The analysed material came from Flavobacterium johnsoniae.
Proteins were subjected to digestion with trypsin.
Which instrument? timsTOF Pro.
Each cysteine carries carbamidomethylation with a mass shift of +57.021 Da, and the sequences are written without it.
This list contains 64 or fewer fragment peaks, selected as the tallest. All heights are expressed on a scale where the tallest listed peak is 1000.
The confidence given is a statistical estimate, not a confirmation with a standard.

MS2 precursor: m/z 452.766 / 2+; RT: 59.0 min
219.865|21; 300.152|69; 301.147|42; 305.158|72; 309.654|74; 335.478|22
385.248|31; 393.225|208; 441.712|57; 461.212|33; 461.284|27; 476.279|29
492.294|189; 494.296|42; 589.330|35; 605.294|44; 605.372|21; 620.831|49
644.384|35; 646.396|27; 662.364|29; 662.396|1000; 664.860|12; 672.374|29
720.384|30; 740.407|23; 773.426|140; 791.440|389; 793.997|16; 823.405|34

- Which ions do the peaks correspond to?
  y(3) +AFR (393.225); y(4) +V (492.294); y(5) +L (605.372); y(6) +G (662.396); y(7) +E (791.440); b(3) +LEG (300.152); y(2)-NH3 (305.158); y(7)-H2O (773.426); b(5)-H2O (494.296)

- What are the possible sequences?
  * LEGLVAFR (0.99)